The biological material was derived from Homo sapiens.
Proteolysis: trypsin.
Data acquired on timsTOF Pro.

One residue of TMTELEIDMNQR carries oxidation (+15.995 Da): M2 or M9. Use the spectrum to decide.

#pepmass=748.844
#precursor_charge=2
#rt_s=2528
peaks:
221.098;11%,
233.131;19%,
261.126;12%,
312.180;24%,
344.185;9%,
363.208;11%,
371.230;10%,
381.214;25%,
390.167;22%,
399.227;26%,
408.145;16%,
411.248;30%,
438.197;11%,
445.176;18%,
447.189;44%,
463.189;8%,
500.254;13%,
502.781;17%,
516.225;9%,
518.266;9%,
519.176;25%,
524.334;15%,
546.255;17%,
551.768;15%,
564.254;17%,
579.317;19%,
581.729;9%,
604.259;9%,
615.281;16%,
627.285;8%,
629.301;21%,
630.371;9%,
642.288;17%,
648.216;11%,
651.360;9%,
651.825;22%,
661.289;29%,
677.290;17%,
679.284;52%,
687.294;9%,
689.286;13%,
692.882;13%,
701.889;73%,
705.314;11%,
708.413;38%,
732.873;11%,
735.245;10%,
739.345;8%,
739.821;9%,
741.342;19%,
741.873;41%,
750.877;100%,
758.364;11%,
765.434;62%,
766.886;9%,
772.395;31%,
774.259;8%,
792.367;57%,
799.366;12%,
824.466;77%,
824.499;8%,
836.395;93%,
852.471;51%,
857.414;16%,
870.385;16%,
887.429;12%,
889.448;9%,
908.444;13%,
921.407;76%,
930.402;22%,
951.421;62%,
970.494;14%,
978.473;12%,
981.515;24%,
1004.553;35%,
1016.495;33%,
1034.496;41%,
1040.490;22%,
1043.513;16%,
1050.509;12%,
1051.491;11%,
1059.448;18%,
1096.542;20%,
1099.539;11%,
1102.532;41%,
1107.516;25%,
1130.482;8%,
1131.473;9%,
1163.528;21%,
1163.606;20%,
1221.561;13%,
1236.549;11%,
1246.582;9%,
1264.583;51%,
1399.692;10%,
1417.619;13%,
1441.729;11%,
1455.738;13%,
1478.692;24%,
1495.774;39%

Site = M9; peptide = TMTELEIDM[+15.9949]NQR. Ion evidence (y5+ at 679.284, y6+ at 792.367 and y7+ at 921.407) fits M9, not M2.

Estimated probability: 99%
Peak identities: 445.18 = b4-H2O+, 463.19 = b4+, 500.25 = y4-CH4SO+, 564.25 = y4+, 615.28 = y5-CH4SO+, 679.28 = y5+, 687.29 = b6-H2O+, 705.31 = b6+, 792.37 = y6+, 857.41 = y7-CH4SO+, 921.41 = y7+, 970.49 = y8-CH4SO+, 1016.50 = y8-H2O+, 1034.50 = y8+, 1099.54 = y9-CH4SO+, 1163.53 = y9+, 1246.58 = y10-H2O+, 1264.58 = y10+